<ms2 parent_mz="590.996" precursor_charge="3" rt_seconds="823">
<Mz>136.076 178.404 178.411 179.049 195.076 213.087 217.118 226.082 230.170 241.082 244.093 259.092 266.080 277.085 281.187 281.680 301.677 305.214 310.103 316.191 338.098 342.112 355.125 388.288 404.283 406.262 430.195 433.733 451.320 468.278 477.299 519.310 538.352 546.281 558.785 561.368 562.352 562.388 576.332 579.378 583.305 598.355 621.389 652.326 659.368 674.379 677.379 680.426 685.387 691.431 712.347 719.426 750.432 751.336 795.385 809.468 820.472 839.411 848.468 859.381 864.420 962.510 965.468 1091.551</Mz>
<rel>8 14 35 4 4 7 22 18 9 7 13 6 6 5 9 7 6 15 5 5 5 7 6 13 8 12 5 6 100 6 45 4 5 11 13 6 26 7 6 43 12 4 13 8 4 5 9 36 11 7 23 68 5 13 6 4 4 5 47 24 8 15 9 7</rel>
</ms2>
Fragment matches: y1 = 451.32; y2 = 579.38; y3 = 680.43; y4 = 809.47; b1 = 406.26; b2 = 477.30; b4 = 719.43; b5 = 848.47; b6 = 962.51; b7 = 1091.55; y2-H2O = 561.37; y2-NH3 = 562.35; y2-NH3 2+ = 281.68; a3 = 562.39; a4 = 691.43; a5 = 820.47; int(EN-H2O) = 226.08; int(EE-H2O) = 241.08; int(EN) = 244.09; int(EE) = 259.09; cleaved tag = 305.21
First choice: [+304.2071]-TALEENETQK[+304.2071] 99%
Formula: C63[13C]14H129N15[15N]4O27 | Explained intensity: 56% | Bond coverage: 8 of 9 | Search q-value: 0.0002 | Protein: Small ribosomal subunit protein mS23 (MRPS23, Q9Y3D9) | Residues: 160-169 | Cleavage: one end was not made by the enzyme | Order not shown by the fragments: L3-E4

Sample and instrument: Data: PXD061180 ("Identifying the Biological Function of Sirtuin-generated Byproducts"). Organism: Homo sapiens. Sample conditions: strain: HCT116; material: cell lysate; extract: soluble fraction after 48-58 °C heat gradient; multiplexed treatments: water control, O-acetyl-ADP-ribose, ADP-ribose, nicotinamide, NAD, AMP (1 mM each). Cleaved with trypsin. The mass spectrometer used was Orbitrap Fusion Lumos, with HCD as the fragmentation method.